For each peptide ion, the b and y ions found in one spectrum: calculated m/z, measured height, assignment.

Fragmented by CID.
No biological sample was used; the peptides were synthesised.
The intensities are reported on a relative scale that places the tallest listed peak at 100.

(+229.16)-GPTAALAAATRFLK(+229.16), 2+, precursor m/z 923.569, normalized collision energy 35
BEGIN PEAKS
'287.192','10' <b1>
'376.276','59' <y1>
'384.244','2' <b2>
'485.292','23' <b3>
'489.360','15' <y2>
'518.329','2' <y7^2>
'553.848','3' <y8^2>
'556.329','58' <b4>
'605.859','33' <b11^2>
'610.390','4' <y9^2>
'627.366','75' <b5>
'636.428','31' <y3>
'645.908','10' <y10^2>
'679.393','22' <b12^2>
'681.427','4' <y11^2>
'731.951','5' <y12^2>
'735.935','29' <b13^2>
'740.450','70' <b6>
'780.477','51' <y13^2>
'792.529','21' <y4>
'811.488','64' <b7>
'882.525','48' <b8>
'893.577','100' <y5>
'953.562','26' <b9>
'964.614','34' <y6>
'1035.651','54' <y7>
'1054.609','15' <b10>
'1106.688','85' <y8>
'1210.711','15' <b11>
'1219.772','59' <y9>
'1290.810','60' <y10>
'1357.779','9' <b12>
'1361.847','21' <y11>
'1462.894','5' <y12>
'1470.863','32' <b13>
'1559.947','34' <y13>
END PEAKS

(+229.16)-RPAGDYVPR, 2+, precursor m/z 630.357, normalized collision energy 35
BEGIN PEAKS
'272.172','6' <y2>
'363.708','6' <b5^2>
'386.271','18' <b1>
'445.240','3' <b6^2>
'494.774','6' <b7^2>
'534.303','100' <y4>
'543.301','5' <b8^2>
'554.361','1' <b3>
'611.383','3' <b4>
'726.410','83' <b5>
'874.442','41' <y8>
'889.473','4' <b6>
'988.541','11' <b7>
'1085.594','3' <b8>
END PEAKS

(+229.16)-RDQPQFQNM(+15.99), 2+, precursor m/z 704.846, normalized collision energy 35
BEGIN PEAKS
'501.298','100' <b2>
'565.301','30' <b7^2>
'622.323','100' <b8^2>
'629.357','40' <b3>
'780.334','30' <y6>
'854.468','10' <b5>
'908.393','30' <y7>
'1001.537','10' <b6>
'1129.595','10' <b7>
END PEAKS

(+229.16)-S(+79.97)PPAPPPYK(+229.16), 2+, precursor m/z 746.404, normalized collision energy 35
BEGIN PEAKS
'376.276','3' <y1>
'397.169','60' <b1>
'415.752','3' <y5^2>
'539.339','2' <y2>
'548.324','11' <y8^2>
'636.392','3' <y3>
'662.311','25' <b4>
'733.445','3' <y4>
'830.497','43' <y5>
'901.534','7' <y6>
'998.587','2' <y7>
'1095.640','100' <y8>
'1116.533','1' <b8>
END PEAKS

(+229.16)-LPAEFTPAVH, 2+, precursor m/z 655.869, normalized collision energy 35
BEGIN PEAKS
'255.145','9' <y2>
'326.182','2' <y3>
'343.254','20' <b1>
'400.701','2' <y7^2>
'423.235','29' <y4>
'436.219','13' <y8^2>
'484.745','11' <y9^2>
'511.344','5' <b3>
'524.283','8' <y5>
'640.387','19' <b4>
'671.351','3' <y6>
'787.455','15' <b5>
'800.394','2' <y7>
'871.431','6' <y8>
'888.503','76' <b6>
'968.484','30' <y9>
'1056.593','28' <b8>
'1155.661','100' <b9>
END PEAKS

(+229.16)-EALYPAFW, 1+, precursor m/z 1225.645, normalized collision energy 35
BEGIN PEAKS
'359.213','5' <b1>
'430.250','18' <b2>
'520.255','3' <y4>
'543.334','44' <b3>
'683.319','3' <y5>
'706.397','100' <b4>
'803.450','4' <b5>
'874.487','22' <b6>
'1021.556','49' <b7>
END PEAKS

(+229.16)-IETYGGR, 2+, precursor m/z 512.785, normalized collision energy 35
BEGIN PEAKS
'175.119','21' <y1>
'226.616','1' <y4^2>
'232.140','3' <y2>
'289.162','7' <y3>
'343.254','43' <b1>
'452.225','18' <y4>
'472.297','95' <b2>
'553.273','100' <y5>
'573.345','57' <b3>
'682.315','92' <y6>
'736.408','59' <b4>
'793.429','64' <b5>
'850.451','78' <b6>
END PEAKS

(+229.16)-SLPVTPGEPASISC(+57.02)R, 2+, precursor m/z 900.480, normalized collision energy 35
BEGIN PEAKS
'317.202','23' <b1>
'422.182','2' <y3>
'430.286','42' <b2>
'527.339','4' <b3>
'535.266','2' <y4>
'537.256','1' <y10^2>
'587.780','1' <y11^2>
'622.298','4' <y5>
'626.407','24' <b4>
'685.840','2' <y13^2>
'727.455','40' <b5>
'742.382','3' <y14^2>
'790.388','57' <y7>
'881.529','2' <b7>
'919.430','2' <y8>
'976.452','5' <y9>
'1010.572','35' <b8>
'1073.504','81' <y10>
'1174.552','25' <y11>
'1178.662','2' <b10>
'1265.694','2' <b11>
'1273.620','5' <y12>
'1370.673','100' <y13>
'1378.778','3' <b12>
'1465.810','2' <b13>
'1483.757','9' <y14>
'1625.841','1' <b14>
END PEAKS

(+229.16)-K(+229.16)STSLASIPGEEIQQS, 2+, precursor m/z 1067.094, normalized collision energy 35
BEGIN PEAKS
'587.428','4' <b1>
'623.892','4' <b8^2>
'672.419','1' <b9^2>
'674.460','1' <b2>
'765.451','11' <b11^2>
'775.508','2' <b3>
'829.972','23' <b12^2>
'862.540','3' <b4>
'887.411','100' <y8>
'950.543','15' <b14^2>
'975.624','12' <b5>
'1000.495','7' <y9>
'1014.573','9' <b15^2>
'1046.661','10' <b6>
'1087.527','1' <y10>
'1133.693','43' <b7>
'1246.777','81' <b8>
'1400.851','2' <b10>
'1529.894','5' <b11>
'1658.937','5' <b12>
'1772.021','7' <b13>
'1900.079','1' <b14>
END PEAKS

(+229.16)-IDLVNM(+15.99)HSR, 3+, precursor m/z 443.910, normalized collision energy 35
BEGIN PEAKS
'175.119','7' <y1>
'200.109','7' <y3^2>
'262.151','27' <y2>
'273.626','7' <y4^2>
'330.648','50' <y5^2>
'343.254','13' <b1>
'380.182','7' <y6^2>
'399.210','37' <y3>
'436.724','100' <y7^2>
'458.281','100' <b2>
'534.789','13' <b7^2>
'546.245','20' <y4>
'571.365','100' <b3>
'578.305','7' <b8^2>
'660.288','60' <y5>
'670.434','40' <b4>
'784.477','13' <b5>
'931.512','3' <b6>
END PEAKS

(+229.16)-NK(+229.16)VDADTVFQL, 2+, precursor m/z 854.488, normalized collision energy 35
BEGIN PEAKS
'344.213','1' <b1>
'407.229','2' <y3>
'493.805','3' <b5^2>
'551.319','47' <b6^2>
'601.843','23' <b7^2>
'607.345','1' <y5>
'651.377','56' <b8^2>
'701.471','3' <b2>
'724.911','42' <b9^2>
'788.940','100' <b10^2>
'793.409','3' <y7>
'800.539','5' <b3>
'915.566','18' <b4>
'986.604','2' <b5>
'1101.630','8' <b6>
'1202.678','4' <b7>
'1301.747','12' <b8>
'1448.815','8' <b9>
END PEAKS

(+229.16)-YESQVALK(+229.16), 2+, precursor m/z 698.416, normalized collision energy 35
BEGIN PEAKS
'376.276','89' <y1>
'393.234','42' <b1>
'394.266','8' <y5^2>
'489.360','69' <y2>
'522.276','92' <b2>
'560.397','100' <y3>
'609.308','26' <b3>
'659.465','55' <y4>
'737.367','64' <b4>
'787.524','21' <y5>
'836.435','72' <b5>
'874.556','80' <y6>
'907.472','70' <b6>
'1003.599','49' <y7>
'1020.556','52' <b7>
END PEAKS

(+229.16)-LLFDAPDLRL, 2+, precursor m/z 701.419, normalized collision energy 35
BEGIN PEAKS
'288.203','17' <y2>
'343.254','6' <b1>
'401.287','83' <y3>
'456.338','7' <b2>
'516.314','1' <y4>
'603.407','5' <b3>
'613.367','2' <y5>
'635.871','10' <b9^2>
'684.404','64' <y6>
'718.434','79' <b4>
'789.471','11' <b5>
'799.431','3' <y7>
'946.499','5' <y8>
'1001.551','100' <b7>
'1059.583','6' <y9>
'1114.635','2' <b8>
END PEAKS